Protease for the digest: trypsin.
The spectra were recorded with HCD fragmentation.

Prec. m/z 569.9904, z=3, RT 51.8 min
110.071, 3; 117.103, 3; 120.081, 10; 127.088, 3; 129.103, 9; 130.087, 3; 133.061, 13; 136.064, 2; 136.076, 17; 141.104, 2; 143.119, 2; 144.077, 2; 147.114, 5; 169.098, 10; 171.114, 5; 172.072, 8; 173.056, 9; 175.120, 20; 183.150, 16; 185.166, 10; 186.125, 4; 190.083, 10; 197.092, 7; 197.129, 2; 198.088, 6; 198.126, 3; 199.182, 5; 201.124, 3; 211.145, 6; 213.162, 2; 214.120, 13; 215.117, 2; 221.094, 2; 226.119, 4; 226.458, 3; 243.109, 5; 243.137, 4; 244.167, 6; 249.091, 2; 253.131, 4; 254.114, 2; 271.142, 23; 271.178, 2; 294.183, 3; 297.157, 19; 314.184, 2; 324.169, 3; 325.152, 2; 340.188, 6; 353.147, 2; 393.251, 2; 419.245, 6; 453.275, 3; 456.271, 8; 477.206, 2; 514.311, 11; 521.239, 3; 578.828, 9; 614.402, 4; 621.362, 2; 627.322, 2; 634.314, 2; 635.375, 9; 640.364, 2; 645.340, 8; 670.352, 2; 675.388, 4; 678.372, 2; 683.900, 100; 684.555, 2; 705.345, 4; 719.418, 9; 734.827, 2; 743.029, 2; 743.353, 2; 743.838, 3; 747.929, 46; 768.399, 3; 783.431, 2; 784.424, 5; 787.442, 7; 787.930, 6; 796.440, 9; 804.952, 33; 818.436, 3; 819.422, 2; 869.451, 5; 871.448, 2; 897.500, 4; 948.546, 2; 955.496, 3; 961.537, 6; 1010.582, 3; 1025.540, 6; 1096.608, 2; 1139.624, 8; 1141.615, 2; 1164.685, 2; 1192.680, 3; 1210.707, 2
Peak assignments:
mz,ion
175.120,y1
419.245,y3
645.340,y5
514.311,y8++
578.828,y9++
635.375,y10++
683.900,y11++
719.418,y12++
747.929,y13++
804.952,y14++
214.120,b2
271.142,b3
271.178,y2-NH3
783.431,y6-H2O
784.424,y6-NH3
897.500,y7-NH3
1010.582,y8-NH3
1139.624,y9-NH3
675.388,y11-NH3++
796.440,y14-NH3++
197.092,b2-NH3
253.131,b3-H2O
254.114,b3-NH3
324.169,b4-H2O
325.152,b4-NH3
186.125,a2
141.104,internal AP-CO
144.077,internal NG-CO
169.098,internal AP
172.072,internal NG
183.150,internal PI-CO
211.145,internal PI
226.119,internal GAP
243.109,internal NGA
243.137,internal IE
340.188,internal PIE
453.275,internal PIEL
Candidate sequences: {"VNGAPIELIRPEMLR": "very high, 99%"}
Mods: none
Calculated mass: 1706.9502 Da
Mass error: -0.5 ppm
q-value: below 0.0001
Order not fixed by the main ion series: L8-R10, P11-E12, M13-L14